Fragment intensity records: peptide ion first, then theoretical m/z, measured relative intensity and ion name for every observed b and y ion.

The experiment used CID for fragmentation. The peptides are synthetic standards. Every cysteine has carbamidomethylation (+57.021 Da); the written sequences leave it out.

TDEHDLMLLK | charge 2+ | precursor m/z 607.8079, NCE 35
217.082 6 b(2)
260.197 12 y(2)
299.609 2 b(5)²⁺
309.206 1 y(5)²⁺
346.124 7 b(3)
356.151 2 b(6)²⁺
373.281 14 y(3)
435.249 35 y(7)²⁺
478.213 7 b(8)²⁺
483.183 11 b(4)
499.771 100 y(8)²⁺
504.321 22 y(4)
534.755 9 b(9)²⁺
557.284 45 y(9)²⁺
617.405 25 y(5)
711.294 15 b(6)
732.432 56 y(6)
842.335 26 b(7)
869.491 40 y(7)
955.419 45 b(8)
998.534 16 y(8)
1068.503 45 b(9)
1113.561 1 y(9)

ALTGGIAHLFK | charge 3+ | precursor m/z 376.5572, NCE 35
147.113 1 y(1)
185.128 8 b(2)
272.666 1 y(4)²⁺
286.176 1 b(3)
294.181 1 y(2)
308.184 1 y(5)²⁺
343.198 1 b(4)
361.203 1 b(8)²⁺
364.726 1 y(6)²⁺
393.237 2 y(7)²⁺
400.219 1 b(5)
407.265 1 y(3)
421.748 8 y(8)²⁺
472.272 100 y(9)²⁺
491.279 1 b(10)²⁺
528.814 2 y(10)²⁺
544.324 1 y(4)
615.361 1 y(5)
728.445 1 y(6)
785.467 1 y(7)
842.488 1 y(8)

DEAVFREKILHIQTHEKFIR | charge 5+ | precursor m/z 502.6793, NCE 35
175.119 7 y(1)
188.460 1 y(4)³⁺
218.139 14 y(3)²⁺
231.475 1 y(5)³⁺
245.077 100 b(2)
277.161 1 y(6)³⁺
282.187 9 y(4)²⁺
288.203 9 y(2)
316.114 29 b(3)
325.835 1 b(8)³⁺
346.708 14 y(5)²⁺
353.530 1 y(8)³⁺
359.680 1 b(6)²⁺
363.529 1 b(9)³⁺
401.224 3 b(10)³⁺
415.182 16 b(4)
415.238 16 y(6)²⁺
424.201 3 b(7)²⁺
435.271 58 y(3)
436.911 23 y(10)³⁺
446.910 11 b(11)³⁺
465.761 35 y(7)²⁺
474.605 40 y(11)³⁺
488.248 89 b(8)²⁺
512.300 34 y(12)³⁺
527.291 8 b(13)³⁺
529.791 30 y(8)²⁺
562.251 4 b(5)
563.366 61 y(4)
586.333 48 y(9)²⁺
598.012 34 y(14)³⁺
601.332 3 b(10)²⁺
606.660 18 b(15)³⁺
649.674 14 b(16)³⁺
650.046 14 y(15)³⁺
654.862 49 y(10)²⁺
669.862 94 b(11)²⁺
692.373 17 b(17)³⁺
692.409 17 y(5)
699.069 28 y(16)³⁺
711.404 11 y(11)²⁺
718.352 12 b(6)
732.092 8 y(17)³⁺
741.395 2 b(18)³⁺
755.771 2 y(18)³⁺
767.946 9 y(12)²⁺
790.433 2 b(13)²⁺
798.785 1 y(19)³⁺
829.468 3 y(6)
831.994 2 y(13)²⁺
840.957 3 b(14)²⁺
847.394 2 b(7)
896.515 1 y(14)²⁺
909.487 1 b(15)²⁺
930.516 1 y(7)
974.566 1 y(15)²⁺
975.489 1 b(8)
1038.055 1 b(17)²⁺
1058.574 1 y(8)
1088.573 1 b(9)
1097.634 1 y(17)²⁺
1168.131 1 b(19)²⁺
1171.658 1 y(9)
1201.658 1 b(10)

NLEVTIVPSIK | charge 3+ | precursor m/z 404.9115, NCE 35
147.113 13 y(1)
174.118 1 y(3)²⁺
228.134 2 b(2)
260.197 3 y(2)
272.179 2 y(5)²⁺
328.721 28 y(6)²⁺
347.229 3 y(3)
357.177 100 b(3)
428.779 34 y(8)²⁺
444.282 11 y(4)
456.245 2 b(4)
493.300 21 y(9)²⁺
543.350 13 y(5)
549.842 16 y(10)²⁺
557.293 25 b(5)
656.434 42 y(6)
670.377 1 b(6)
757.482 1 y(7)
769.445 1 b(7)
856.550 2 y(8)
866.498 1 b(8)
953.530 1 b(9)

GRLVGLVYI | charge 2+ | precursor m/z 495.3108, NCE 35
132.102 1 y(1)
213.645 1 b(4)²⁺
214.130 1 b(2)
242.156 1 b(5)²⁺
295.165 68 y(2)
327.214 2 b(3)
348.232 4 b(7)²⁺
394.234 17 y(3)
426.282 6 b(4)
429.763 100 b(8)²⁺
483.304 2 b(5)
507.318 1 y(4)
564.339 4 y(5)
596.388 23 b(6)
663.408 2 y(6)
695.456 79 b(7)
776.492 1 y(7)
858.520 37 b(8)
932.593 1 y(8)

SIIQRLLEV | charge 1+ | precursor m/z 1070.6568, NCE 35
314.207 1 b(3)
360.213 1 y(3)
442.266 2 b(4)
473.297 1 y(4)
598.367 25 b(5)
629.398 5 y(5)
711.451 10 b(6)
757.457 3 y(6)
824.535 16 b(7)
870.541 4 y(7)
953.578 100 b(8)
983.625 1 y(8)